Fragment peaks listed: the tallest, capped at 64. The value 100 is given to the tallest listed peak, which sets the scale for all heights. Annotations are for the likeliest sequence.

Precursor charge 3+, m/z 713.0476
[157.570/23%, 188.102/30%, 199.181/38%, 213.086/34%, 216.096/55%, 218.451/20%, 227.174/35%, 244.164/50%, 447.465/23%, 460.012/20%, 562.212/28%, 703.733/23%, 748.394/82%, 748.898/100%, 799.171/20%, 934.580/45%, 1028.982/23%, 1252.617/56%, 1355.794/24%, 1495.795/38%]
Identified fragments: 188.10 = a2, 216.10 = b2, 244.16 = y2, 562.21 = internal PDAYD, 748.39 = y13++, 748.90 = y13++ isotope, 934.58 = y8, 1495.80 = y13
Proposed sequence: NTEAIIPDAYDPSKKHLPK
Confidence: about even, 60%
Alternative assignments: nothing close

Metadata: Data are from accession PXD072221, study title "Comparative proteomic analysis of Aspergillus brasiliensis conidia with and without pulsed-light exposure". The sample analysed here came from Aspergillus brasiliensis CBS 101740. Conditions of this sample: strain: CBS 101740; material: conidia; treatment: untreated control; dose: 0 J/cm2. The sample was digested using trypsin. MS used: Q Exactive HF.